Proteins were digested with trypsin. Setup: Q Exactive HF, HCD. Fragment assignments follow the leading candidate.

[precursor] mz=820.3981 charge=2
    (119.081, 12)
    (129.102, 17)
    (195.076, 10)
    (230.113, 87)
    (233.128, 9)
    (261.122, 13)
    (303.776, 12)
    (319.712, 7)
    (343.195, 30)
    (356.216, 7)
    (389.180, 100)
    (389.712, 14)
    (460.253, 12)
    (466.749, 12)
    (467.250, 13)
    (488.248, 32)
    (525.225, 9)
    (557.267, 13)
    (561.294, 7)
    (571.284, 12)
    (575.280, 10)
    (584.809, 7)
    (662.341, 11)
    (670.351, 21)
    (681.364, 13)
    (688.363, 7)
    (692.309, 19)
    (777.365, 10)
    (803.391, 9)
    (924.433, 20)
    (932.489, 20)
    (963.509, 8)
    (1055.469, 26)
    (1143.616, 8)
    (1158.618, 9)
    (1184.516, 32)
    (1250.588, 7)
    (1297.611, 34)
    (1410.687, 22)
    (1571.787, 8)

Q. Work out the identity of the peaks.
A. y5 at 561.294 | y6 at 662.341 | y7 at 777.365 | y7²⁺ at 389.180 | y8 at 924.433 | y9 at 1055.469 | y10 at 1184.516 | y11 at 1297.611 | y12 at 1410.687 | b2 at 230.113 | b3 at 343.195 | y1-H2O at 129.102 | int(ILE) at 356.216

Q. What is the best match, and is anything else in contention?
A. TQILEMFDTNKDGK, probability 0.99

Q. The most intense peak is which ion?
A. At m/z 389.180: y7²⁺, corresponding to the last 7 residues (DTNKDGK), charge 2+.

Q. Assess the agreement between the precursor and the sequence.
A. The theoretical value, m/z 820.4034, yields a relative error of -6.5 ppm.